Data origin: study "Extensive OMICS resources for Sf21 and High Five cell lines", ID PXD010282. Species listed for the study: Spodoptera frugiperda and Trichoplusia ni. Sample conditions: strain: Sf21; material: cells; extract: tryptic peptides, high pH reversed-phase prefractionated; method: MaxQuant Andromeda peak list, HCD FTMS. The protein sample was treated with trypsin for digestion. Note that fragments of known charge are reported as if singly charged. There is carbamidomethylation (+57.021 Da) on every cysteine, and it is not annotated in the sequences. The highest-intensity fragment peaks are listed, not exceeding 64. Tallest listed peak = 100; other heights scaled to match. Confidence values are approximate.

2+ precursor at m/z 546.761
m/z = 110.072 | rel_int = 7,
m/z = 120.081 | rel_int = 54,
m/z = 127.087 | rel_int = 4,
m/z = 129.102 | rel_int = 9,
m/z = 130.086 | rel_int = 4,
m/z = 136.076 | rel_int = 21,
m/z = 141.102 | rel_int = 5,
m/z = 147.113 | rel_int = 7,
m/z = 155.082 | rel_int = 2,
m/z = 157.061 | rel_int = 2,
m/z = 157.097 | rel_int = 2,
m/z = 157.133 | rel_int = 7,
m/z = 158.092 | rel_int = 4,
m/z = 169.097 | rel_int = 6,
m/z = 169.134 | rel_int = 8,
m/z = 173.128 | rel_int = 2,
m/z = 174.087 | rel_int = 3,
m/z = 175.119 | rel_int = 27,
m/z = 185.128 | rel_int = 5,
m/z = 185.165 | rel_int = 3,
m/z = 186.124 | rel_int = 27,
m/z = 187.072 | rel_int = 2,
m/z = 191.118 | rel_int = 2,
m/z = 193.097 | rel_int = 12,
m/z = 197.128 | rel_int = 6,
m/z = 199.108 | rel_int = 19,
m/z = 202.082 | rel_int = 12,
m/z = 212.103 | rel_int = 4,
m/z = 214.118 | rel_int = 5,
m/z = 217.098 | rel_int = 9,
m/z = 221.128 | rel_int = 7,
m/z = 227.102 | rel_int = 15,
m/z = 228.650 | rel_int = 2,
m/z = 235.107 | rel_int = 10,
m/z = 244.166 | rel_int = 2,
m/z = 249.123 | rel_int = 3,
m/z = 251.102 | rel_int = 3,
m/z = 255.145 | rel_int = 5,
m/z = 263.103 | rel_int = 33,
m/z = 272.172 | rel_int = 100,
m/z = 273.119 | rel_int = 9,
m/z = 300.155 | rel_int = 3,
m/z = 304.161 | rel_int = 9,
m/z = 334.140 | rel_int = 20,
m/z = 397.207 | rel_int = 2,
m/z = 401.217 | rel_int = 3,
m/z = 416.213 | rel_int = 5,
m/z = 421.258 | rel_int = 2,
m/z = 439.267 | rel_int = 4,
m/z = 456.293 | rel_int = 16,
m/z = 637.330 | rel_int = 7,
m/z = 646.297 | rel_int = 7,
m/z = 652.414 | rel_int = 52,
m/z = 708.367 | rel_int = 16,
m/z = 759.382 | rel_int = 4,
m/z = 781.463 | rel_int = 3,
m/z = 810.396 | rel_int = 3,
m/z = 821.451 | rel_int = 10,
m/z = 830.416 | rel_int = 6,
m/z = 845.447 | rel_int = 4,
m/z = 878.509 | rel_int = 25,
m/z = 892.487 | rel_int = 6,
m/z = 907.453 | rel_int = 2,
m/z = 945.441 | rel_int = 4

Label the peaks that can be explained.
175.119 (y1), 272.172 (y2), 646.297 (y5), 759.382 (y6), 830.416 (y7), 945.441 (y8), 263.103 (b2), 334.140 (b3), 158.092 (y1-NH3), 255.145 (y2-NH3), 235.107 (a2), 300.155 (internal DAL), 120.081 (imm. F)

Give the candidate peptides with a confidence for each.
FDALVCDPR
Match confidence: firm, 99%

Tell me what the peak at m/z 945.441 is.
The signal at m/z 945.441 is annotated y8: the last 8 residues (DALVCDPR), charge 1+.

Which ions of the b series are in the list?
b2 and b3.

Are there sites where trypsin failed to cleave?
None present.